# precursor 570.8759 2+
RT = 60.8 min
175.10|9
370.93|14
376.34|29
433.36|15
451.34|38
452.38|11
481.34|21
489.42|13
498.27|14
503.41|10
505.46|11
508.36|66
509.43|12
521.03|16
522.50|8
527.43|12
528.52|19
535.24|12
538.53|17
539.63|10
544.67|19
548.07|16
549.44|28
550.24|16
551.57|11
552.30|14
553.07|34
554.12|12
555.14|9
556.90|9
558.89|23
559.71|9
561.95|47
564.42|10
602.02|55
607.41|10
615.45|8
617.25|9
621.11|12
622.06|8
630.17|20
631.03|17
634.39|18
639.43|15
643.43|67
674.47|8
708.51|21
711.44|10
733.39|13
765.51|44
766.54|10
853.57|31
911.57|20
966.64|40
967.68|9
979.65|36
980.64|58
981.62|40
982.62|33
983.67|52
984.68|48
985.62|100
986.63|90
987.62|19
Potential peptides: {"(tmtpro)-AGPLPLLR": "95%"}
Modified residues: a TMTpro tag on the N-terminus | Matched intensity: 24% | Bond coverage: 5 of 7 | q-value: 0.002 | Protein match: Zinc finger protein 385A (ZNF385A, Q96PM9) | Location: 9-16 | Measured neutral mass: 1139.737 Da | Order not shown by the fragments: P3-L4, P5-L6
Ions assigned:
175.10|9 "y1"
370.93|14 "unassigned"
376.34|29 "b1"
433.36|15 "b2"
451.34|38 "unassigned"
452.38|11 "unassigned"
481.34|21 "y4-NH3"
489.42|13 "unassigned"
498.27|14 "y4"
503.41|10 "unassigned"
505.46|11 "unassigned"
508.36|66 "unassigned"
509.43|12 "unassigned"
521.03|16 "unassigned"
522.50|8 "unassigned"
527.43|12 "unassigned"
528.52|19 "unassigned"
535.24|12 "unassigned"
538.53|17 "unassigned"
539.63|10 "unassigned"
544.67|19 "unassigned"
548.07|16 "unassigned"
549.44|28 "unassigned"
550.24|16 "unassigned"
551.57|11 "unassigned"
552.30|14 "unassigned"
553.07|34 "unassigned"
554.12|12 "unassigned"
555.14|9 "unassigned"
556.90|9 "unassigned"
558.89|23 "unassigned"
559.71|9 "unassigned"
561.95|47 "parent-H2O²⁺"
564.42|10 "unassigned"
602.02|55 "unassigned"
607.41|10 "unassigned"
615.45|8 "a4"
617.25|9 "unassigned"
621.11|12 "unassigned"
622.06|8 "unassigned"
630.17|20 "unassigned"
631.03|17 "unassigned"
634.39|18 "unassigned"
639.43|15 "unassigned"
643.43|67 "b4"
674.47|8 "unassigned"
708.51|21 "y6"
711.44|10 "unassigned"
733.39|13 "unassigned"
765.51|44 "y7"
766.54|10 "y7 isotope"
853.57|31 "b6"
911.57|20 "unassigned"
966.64|40 "b7"
967.68|9 "b7 isotope"
979.65|36 "unassigned"
980.64|58 "unassigned"
981.62|40 "unassigned"
982.62|33 "unassigned"
983.67|52 "unassigned"
984.68|48 "unassigned"
985.62|100 "unassigned"
986.63|90 "unassigned"
987.62|19 "unassigned"

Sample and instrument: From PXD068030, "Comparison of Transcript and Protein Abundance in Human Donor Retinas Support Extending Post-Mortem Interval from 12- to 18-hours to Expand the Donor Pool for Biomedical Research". Taxon: Homo sapiens. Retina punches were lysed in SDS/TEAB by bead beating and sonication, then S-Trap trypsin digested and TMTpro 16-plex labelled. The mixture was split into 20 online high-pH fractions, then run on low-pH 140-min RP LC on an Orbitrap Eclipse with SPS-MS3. Conditions of this sample: material: retina (macular punch inferior to fovea); mixed in multiplex: post-mortem interval 12 h and 18 h, 7 donors; fraction: high pH fraction 30% acetonitrile. Digestion was done with trypsin. Fragmentation was carried out by CID, with Orbitrap Eclipse as the instrument. Fragment masses are of low resolution, good to about 0.5 m/z.